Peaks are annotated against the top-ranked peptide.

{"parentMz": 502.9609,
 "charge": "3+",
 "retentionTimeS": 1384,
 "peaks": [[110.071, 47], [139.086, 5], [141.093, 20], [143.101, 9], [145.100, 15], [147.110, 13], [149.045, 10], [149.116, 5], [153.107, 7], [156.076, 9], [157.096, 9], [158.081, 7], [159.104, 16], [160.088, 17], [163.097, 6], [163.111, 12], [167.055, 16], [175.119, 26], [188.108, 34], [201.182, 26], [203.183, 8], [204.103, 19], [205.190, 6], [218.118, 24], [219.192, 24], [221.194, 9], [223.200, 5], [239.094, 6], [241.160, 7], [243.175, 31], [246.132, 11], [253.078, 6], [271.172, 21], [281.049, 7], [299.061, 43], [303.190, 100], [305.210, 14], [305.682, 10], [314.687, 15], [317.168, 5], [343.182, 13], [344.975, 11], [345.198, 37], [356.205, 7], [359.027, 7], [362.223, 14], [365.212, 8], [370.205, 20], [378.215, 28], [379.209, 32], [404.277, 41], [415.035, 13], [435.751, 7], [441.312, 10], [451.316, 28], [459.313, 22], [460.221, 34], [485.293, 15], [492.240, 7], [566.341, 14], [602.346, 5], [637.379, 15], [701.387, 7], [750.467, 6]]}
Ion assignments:
451.32	y1 +K(+304.21)
566.34	y2 +D
637.38	y3 +A
750.47	y4 +L
404.28	b1 +(+304.21)-V
271.17	b2(2+) +H
314.69	b3(2+) +S
379.21	b4(2+) +E
435.75	b5(2+) +L
305.68	b3-18(2+)
370.21	b4-18(2+)
110.07	imm. H
305.21	intact tag
ID: (+304.21)-VHSELADK(+304.21) (high, 99%)
Molecular formula: C52[13C]14H111N17[15N]2O20
Precursor error: -3.6 ppm
Intensity explained: 25%
Cleavages seen: 7 of 7
Species: Penaeus vannamei
Observed mass: 1505.861 Da
Stretches of unproven order: none

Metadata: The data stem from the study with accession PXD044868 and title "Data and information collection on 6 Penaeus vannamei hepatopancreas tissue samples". This sample is of Penaeus vannamei origin. Sample details: material: hepatopancreas; treatment: white spot syndrome virus infection; time: 12 h post infection. Digested with trypsin. Acquired on Q Exactive HF.